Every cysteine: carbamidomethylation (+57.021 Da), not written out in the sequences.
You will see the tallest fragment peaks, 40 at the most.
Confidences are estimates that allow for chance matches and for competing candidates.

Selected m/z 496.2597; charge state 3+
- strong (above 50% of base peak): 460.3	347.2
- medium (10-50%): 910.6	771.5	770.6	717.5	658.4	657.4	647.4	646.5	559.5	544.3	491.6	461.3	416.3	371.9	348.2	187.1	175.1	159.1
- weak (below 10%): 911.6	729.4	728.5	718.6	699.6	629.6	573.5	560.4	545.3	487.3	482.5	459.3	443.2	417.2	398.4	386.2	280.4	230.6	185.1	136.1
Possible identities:
1. DYHAGLIASVIGDR: 0.99
Modified residues: none
Molecular formula: C65H103N19O21
Calculated mass: 1485.7576 Da
Bond coverage: 10 of 13
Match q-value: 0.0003
What each peak is:
mz,ion
136.1,Y immonium
175.1,y1+
280.4,y5++
347.2,y3+
416.3,b3+
459.3,a4+
460.3,y4+
461.3,y4+ iso1
487.3,b4+
544.3,b5+
545.3,b5+ iso1
559.5,y5+
560.4,y5+ iso1
646.5,y6+
647.4,y6+ iso1
657.4,b6+
658.4,b6+ iso1
699.6,y7-H2O+
717.5,y7+
718.6,y7+ iso1
770.6,b7+
910.6,b9-H2O+
911.6,b9-H2O+ iso1

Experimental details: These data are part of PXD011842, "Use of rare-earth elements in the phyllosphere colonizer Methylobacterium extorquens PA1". The sample is from Methylorubrum extorquens PA1. Experimental condition: strain: PA1; material: bacterial cells. Digestion was done with trypsin. Setup: Orbitrap Fusion, HCD. Fragments were measured at unit resolution, so match them within 0.5 m/z.